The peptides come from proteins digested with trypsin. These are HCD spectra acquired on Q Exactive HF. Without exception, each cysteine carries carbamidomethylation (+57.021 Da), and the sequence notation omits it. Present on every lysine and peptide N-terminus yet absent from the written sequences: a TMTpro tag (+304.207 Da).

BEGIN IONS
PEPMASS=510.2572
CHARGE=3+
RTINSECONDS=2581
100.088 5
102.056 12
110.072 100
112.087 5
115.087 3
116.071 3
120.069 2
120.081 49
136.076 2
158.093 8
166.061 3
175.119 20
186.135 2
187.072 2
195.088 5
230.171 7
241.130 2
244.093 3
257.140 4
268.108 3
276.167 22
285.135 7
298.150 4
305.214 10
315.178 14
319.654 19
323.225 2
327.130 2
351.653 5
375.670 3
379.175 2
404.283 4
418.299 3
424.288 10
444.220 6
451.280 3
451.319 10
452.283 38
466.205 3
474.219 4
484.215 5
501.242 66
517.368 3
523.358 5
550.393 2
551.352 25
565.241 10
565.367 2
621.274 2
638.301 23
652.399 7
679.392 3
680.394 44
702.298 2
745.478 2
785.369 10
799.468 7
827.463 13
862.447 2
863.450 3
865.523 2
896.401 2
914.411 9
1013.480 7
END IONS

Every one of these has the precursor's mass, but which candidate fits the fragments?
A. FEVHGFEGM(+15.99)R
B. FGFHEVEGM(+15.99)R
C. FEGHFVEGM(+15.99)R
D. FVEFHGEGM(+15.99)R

D - FVEFHGEGM(+15.99)R.

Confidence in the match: 99%
Peak annotations: 102.056 is imm. E, 110.072 is imm. H, 112.087 is imm. R-NH3, 120.081 is imm. F, 158.093 is y_1-NH3, 175.119 is y_1, 187.072 is int. GE, 195.088 is int. HG, 244.093 is int. GEG, 257.140 is int. FH-CO, 285.135 is int. FH, 305.214 is cleaved tag, 315.178 is y_3-CH4SO, 319.654 is y_6-CH4SO++, 351.653 is y_6++, 379.175 is y_3, 424.288 is a_1, 444.220 is y_4-CH4SO, 452.283 is b_1, 501.242 is y_5-CH4SO, 523.358 is a_2, 551.352 is b_2, 565.241 is y_5, 638.301 is y_6-CH4SO, 652.399 is a_3, 680.394 is b_3, 702.298 is y_6, 785.369 is y_7-CH4SO, 799.468 is a_4, 827.463 is b_4, 914.411 is y_8-CH4SO, 1013.480 is y_9-CH4SO